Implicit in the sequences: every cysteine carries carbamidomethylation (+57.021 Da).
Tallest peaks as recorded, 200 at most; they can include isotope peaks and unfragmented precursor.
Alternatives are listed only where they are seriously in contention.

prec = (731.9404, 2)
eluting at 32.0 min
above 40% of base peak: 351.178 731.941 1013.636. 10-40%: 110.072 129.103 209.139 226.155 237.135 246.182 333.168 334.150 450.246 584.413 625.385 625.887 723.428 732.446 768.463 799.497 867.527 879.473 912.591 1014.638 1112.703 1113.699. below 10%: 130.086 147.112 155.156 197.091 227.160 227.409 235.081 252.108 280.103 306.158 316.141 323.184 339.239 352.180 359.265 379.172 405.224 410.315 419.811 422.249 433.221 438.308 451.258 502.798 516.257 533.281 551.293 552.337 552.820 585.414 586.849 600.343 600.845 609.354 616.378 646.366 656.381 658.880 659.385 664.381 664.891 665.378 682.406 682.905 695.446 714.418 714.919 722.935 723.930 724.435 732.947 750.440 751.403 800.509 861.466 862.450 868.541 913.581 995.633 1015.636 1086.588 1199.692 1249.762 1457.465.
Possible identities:
#1 VNHVTLSQPKIVK	high, 99%
Formula: C66H115N19O18
Calculated monoisotopic mass: 1461.8667 Da
Precursor error: -0.3 ppm
Intensity explained: 88%
Bonds covered: 11 of 12
Protein match: Beta-2-microglobulin (B2M, P61769)
Precursor neutral mass: 1461.866 Da
Order taken from the database: P9-K10
Annotation:
- Imm-H, 110.072
- y1-H2O, 129.103
- y1-NH3, 130.086
- y1, 147.112
- b2-NH3, 197.091
- int HV-CO, 209.139
- int PK, 226.155
- int PK 13C, 227.160
- int HV, 237.135
- y2, 246.182
- int NH, 252.108
- a3, 323.184
- b3-H2O, 333.168
- b3-NH3, 334.150
- int PKI, 339.239
- b3, 351.178
- b3 13C, 352.180
- y3, 359.265
- a4, 422.249
- b4-NH3, 433.221
- int PKIV, 438.308
- b4, 450.246
- b5-H2O, 533.281
- b5, 551.293
- y5, 584.413
- y5 13C, 585.414
- b11-H2O++, 600.343
- b11-NH3++, 600.845
- b11++, 609.354
- y11-H2O++, 616.378
- y11++, 625.385
- y11++ 13C, 625.887
- b6-H2O, 646.366
- b6, 664.381
- y12++, 682.406
- y12++ 13C, 682.905
- y6-NH3, 695.446
- p-H2O++, 722.935
- p-NH3++, 723.428
- p-NH3++ 13C, 723.930
- p-NH3++ 13C2, 724.435
- p++, 731.941
- p++ 13C, 732.446
- p++ 13C2, 732.947
- b7, 751.403
- y7, 799.497
- b8-NH3, 862.450
- b8, 879.473
- y8, 912.591
- y9-H2O, 995.633
- y9, 1013.636
- y9 13C, 1014.638
- y9 13C2, 1015.636
- y10, 1112.703
- y10 13C, 1113.699
- b11-H2O, 1199.692
- y11, 1249.762

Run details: Species sampled: Homo sapiens. Digestion protease: trypsin. Method used for fragmentation: HCD.